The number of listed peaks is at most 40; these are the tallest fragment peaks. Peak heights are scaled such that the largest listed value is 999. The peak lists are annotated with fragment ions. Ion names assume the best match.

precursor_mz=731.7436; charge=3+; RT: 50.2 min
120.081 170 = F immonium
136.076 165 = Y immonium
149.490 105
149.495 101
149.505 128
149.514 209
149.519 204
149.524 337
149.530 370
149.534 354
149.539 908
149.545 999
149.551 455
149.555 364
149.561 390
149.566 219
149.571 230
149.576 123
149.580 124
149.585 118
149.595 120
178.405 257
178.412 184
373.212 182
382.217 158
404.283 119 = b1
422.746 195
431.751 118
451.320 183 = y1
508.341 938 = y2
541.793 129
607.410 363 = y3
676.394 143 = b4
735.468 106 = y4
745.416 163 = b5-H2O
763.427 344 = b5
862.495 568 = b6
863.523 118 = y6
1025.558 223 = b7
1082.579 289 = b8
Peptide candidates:
* (tmtpro)-VSANSVYGFTGAQVGK(tmtpro) - 99%
Formula: C86[13C]14H159N21[15N]4O29
Calculated mass: 2192.2087 Da
Explained intensity: 35%
Cleavages seen: 11 of 15
Organism: Homo sapiens
Neutral mass: 2192.209 Da
Stretches of unproven order: S2-N4, F9-T10, G11-A12

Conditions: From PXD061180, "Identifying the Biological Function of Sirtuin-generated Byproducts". This sample is of Homo sapiens origin. Conditions of this sample: strain: HCT116; material: cell lysate; extract: soluble fraction after 48-58 °C heat gradient; multiplexed treatments: water control, O-acetyl-ADP-ribose, ADP-ribose, nicotinamide, NAD, AMP (1 mM each). Peptides were produced with trypsin as the protease. Note that the data were acquired on Orbitrap Fusion Lumos with HCD fragmentation.